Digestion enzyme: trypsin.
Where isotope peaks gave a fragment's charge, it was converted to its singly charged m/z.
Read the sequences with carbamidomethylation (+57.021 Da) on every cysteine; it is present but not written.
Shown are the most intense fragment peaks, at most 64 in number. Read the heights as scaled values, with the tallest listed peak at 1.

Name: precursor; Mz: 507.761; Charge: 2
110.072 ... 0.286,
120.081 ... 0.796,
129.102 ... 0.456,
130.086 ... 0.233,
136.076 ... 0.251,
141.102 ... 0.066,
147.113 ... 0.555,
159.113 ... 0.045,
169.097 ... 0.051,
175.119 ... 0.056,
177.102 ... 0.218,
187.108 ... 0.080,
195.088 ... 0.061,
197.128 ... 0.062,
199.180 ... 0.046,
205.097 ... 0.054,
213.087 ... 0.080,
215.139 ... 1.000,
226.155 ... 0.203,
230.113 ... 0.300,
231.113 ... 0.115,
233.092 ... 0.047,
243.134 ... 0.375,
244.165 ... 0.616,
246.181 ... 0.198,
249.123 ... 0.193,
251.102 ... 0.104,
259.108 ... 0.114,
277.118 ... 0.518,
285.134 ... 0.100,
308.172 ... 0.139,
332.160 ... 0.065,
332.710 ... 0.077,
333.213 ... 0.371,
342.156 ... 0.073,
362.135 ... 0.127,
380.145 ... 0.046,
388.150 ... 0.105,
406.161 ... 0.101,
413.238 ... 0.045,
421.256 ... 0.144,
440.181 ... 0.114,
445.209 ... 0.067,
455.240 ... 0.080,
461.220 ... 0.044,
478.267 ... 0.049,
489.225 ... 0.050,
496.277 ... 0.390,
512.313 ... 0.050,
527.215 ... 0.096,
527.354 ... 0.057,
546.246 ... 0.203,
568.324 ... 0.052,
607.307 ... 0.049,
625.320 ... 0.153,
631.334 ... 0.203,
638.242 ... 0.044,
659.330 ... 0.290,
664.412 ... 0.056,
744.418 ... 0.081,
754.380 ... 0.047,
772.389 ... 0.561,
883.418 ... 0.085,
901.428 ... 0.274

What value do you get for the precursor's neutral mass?
1013.507 Da. Working: subtract the proton mass 1.00728 from the m/z, then multiply by 2.

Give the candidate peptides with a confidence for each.
IEFEYSVK (high, 99%)

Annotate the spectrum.
120.081 is immonium F, 129.102 is y1-H2O, 130.086 is y1-NH3, 136.076 is immonium Y, 147.113 is y1, 159.113 is internal-SV-CO, 169.097 is internal-SV-H2O, 187.108 is internal-SV, 215.139 is a2, 233.092 is internal-YS-H2O, 243.134 is b2, 246.181 is y2, 249.123 is internal-EF-CO, 251.102 is internal-YS, 259.108 is internal-EF-H2O, 277.118 is internal-EF, 333.213 is y3, 362.135 is internal-EYS-H2O, 380.145 is internal-EYS, 388.150 is internal-EFE-H2O, 406.161 is internal-EFE, 440.181 is internal-FEY, 478.267 is y4-H2O, 496.277 is y4, 527.215 is internal-FEYS, 607.307 is y5-H2O, 625.320 is y5, 754.380 is y6-H2O, 772.389 is y6, 883.418 is y7-H2O, 901.428 is y7

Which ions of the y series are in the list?
y1, y2, y3, y4, y5, y6 and y7.

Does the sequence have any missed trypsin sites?
Count: 0.

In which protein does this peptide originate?
Mediator of RNA polymerase II transcription subunit 18 (LOC118262652, A0A2H1W0Z3, Spodoptera frugiperda), residues 140 to 147 (other genes whose proteins hold it: 1).